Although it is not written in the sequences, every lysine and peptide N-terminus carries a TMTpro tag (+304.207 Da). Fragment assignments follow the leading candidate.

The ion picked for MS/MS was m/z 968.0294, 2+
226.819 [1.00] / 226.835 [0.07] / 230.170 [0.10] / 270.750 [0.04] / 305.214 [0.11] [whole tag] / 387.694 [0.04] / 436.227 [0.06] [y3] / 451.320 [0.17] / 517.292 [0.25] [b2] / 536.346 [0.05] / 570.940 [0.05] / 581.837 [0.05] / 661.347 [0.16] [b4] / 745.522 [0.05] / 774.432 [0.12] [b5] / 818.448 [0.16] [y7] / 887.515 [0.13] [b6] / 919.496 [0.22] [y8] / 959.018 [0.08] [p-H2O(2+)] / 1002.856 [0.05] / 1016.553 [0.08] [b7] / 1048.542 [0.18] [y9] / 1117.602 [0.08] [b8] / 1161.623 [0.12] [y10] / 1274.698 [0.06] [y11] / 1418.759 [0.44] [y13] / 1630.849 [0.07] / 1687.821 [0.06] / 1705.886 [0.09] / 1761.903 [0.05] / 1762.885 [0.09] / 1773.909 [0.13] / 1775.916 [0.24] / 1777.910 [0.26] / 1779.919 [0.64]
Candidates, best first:
#1 PDGSIIETPITANFR	confident
PTMs: only the fixed ones
Share of listed intensity explained: 40%
Backbone bonds with an ion: 7 of 14
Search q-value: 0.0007
Observed mass: 1934.044 Da

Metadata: Protein cleavage by trypsin. Instrument of acquisition: Orbitrap Fusion Lumos.